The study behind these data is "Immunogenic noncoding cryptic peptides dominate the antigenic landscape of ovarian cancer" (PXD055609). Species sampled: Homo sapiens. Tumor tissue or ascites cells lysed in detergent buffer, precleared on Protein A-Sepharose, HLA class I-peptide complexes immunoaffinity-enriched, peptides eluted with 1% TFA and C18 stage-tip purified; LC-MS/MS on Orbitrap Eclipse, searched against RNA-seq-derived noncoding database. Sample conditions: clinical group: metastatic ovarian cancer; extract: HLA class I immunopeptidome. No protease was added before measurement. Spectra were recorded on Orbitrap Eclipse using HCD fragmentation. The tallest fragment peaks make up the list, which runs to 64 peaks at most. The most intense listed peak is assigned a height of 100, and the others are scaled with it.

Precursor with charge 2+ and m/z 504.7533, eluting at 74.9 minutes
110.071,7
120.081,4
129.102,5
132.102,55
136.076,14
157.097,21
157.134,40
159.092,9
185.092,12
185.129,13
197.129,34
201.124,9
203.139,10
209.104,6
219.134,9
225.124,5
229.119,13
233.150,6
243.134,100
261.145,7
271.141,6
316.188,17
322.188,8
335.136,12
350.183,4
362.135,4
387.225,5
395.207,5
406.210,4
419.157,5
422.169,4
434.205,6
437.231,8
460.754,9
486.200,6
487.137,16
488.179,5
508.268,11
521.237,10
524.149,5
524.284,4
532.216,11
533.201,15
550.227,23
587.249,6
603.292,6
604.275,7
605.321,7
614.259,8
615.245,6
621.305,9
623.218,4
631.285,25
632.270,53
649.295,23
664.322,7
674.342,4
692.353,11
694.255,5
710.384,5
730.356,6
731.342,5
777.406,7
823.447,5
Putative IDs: {"QSYGNVVEL": 0.99}
Mods: none
Theoretical neutral mass: 1007.4924 Da
Mass error: -0.3 ppm
Cleavages seen: 4 of 8
Protein: Ras GTPase-activating protein-binding protein 1 (G3BP1, Q13283)
Location: 361-369
Protein's organism: Homo sapiens
Neutral mass: 1007.492 Da
Residues whose order the peaks leave open: Q1-N5
Explained peaks:
- y1, 132.102
- y2, 261.145
- b5, 550.227
- b6, 649.295
- y2-H2O, 243.134
- b3-NH3, 362.135
- b4-NH3, 419.157
- b5-H2O, 532.216
- b5-NH3, 533.201
- b6-H2O, 631.285
- b6-NH3, 632.270
- b7-H2O, 730.356
- b7-NH3, 731.342
- VE-CO internal, 201.124
- VE internal, 229.119
- GNV internal, 271.141
- YGN internal, 335.136
- SYGN internal, 422.169
- YGNV internal, 434.205
- imm Y, 136.076
Further peaks fit a co-eluting peptide: SPWLHAPSL (2+), giving b2 185.092, y2 219.134, y3 316.188, y4 387.225, y5 524.284, b6 692.353, y7 823.447